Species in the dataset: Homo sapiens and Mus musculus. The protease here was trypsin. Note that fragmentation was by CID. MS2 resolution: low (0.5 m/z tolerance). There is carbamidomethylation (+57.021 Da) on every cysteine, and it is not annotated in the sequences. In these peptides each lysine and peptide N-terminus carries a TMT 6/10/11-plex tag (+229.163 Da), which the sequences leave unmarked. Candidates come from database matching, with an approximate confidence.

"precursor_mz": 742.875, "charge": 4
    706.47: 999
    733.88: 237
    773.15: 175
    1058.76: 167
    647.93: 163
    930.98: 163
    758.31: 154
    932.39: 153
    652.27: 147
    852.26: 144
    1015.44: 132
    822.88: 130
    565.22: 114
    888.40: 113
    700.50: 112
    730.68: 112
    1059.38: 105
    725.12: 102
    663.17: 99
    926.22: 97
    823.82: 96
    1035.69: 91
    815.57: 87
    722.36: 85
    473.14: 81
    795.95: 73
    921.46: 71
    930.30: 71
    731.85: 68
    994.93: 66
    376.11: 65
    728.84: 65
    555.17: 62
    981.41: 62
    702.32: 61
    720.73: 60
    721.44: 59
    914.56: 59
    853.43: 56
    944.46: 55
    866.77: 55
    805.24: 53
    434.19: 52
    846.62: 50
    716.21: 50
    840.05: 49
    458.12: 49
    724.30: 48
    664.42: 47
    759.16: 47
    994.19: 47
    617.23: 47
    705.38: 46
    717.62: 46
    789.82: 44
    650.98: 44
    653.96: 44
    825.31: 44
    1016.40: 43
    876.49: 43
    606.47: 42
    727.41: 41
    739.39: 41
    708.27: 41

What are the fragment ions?
y3 434.19; y4 565.22; y5 652.27; y6 739.39; y7 852.26; y8 981.41; y11^2 663.17; y12^2 727.41; b11^2 758.31; b12^2 822.88; b14^2 930.98; b16^2 1059.38; b16^3 706.47; y6-NH3 722.36; y17-H2O^2 1035.69; y7+i 853.43

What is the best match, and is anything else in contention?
{"AQLEPLQQHLQESQQEISSMQMR": 0.99}

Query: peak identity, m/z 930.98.
The identity of the m/z 930.98 peak is b14^2: the first 14 residues (AQLEPLQQHLQESQ), charge 2+.